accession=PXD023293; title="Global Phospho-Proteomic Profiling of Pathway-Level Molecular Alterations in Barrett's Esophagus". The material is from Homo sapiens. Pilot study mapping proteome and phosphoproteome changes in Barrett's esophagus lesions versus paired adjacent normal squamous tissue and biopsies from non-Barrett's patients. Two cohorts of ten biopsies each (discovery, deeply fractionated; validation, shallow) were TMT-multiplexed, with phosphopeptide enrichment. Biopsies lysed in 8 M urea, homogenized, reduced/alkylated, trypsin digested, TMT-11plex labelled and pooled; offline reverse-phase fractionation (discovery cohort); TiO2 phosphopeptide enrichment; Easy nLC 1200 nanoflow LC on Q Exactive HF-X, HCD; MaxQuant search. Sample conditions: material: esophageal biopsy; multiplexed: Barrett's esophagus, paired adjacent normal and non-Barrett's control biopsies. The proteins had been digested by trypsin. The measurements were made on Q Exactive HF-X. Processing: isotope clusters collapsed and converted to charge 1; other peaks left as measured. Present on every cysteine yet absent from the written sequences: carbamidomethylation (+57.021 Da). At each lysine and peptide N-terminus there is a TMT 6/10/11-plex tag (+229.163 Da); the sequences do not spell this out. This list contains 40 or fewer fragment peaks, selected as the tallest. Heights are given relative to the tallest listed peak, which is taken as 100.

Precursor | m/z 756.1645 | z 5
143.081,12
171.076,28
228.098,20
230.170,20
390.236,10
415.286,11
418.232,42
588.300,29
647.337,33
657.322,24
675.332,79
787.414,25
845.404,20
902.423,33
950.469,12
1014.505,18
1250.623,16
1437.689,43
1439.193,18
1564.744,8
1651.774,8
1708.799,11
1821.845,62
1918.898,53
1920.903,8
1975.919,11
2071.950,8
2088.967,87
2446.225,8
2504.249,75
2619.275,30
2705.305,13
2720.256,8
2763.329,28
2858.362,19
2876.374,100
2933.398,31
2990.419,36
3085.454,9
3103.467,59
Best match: GMP[Oxidation]GSP[Oxidation]GGP[Oxidation]GSDGKP[Oxidation]GPP[Oxidation]GSQGESGRP[Oxidation]GPP[Oxidation]GPSGPR
Reliability: 40%
Other contenders: anything else, probability 60%
Neutral mass: 3775.786 Da
Fragment annotation: y22 = 2088.967, b5 = 675.332, y19 = 1821.845, y20 = 1918.898, b2 = 418.232, b8 = 902.423, a5 = 647.337, b4 = 588.300, internal P[Oxidation]G = 171.076, internal P[Oxidation]GSDGK = 787.414, b5-H2O = 657.322, internal P[Oxidation]GG = 228.098, intact tag = 230.170, b7 = 845.404, y28-NH3 = 2858.362, y13 = 1250.623, y26 = 2705.305, y10 = 950.469, internal P[Oxidation]G-CO = 143.081, y18 = 1708.799, y21 = 1975.919, internal GK = 415.286, a2 = 390.236, y31-NH3 = 3085.454, y22-NH3 = 2071.950, y23 = 2446.225, y16 = 1564.744, y17 = 1651.774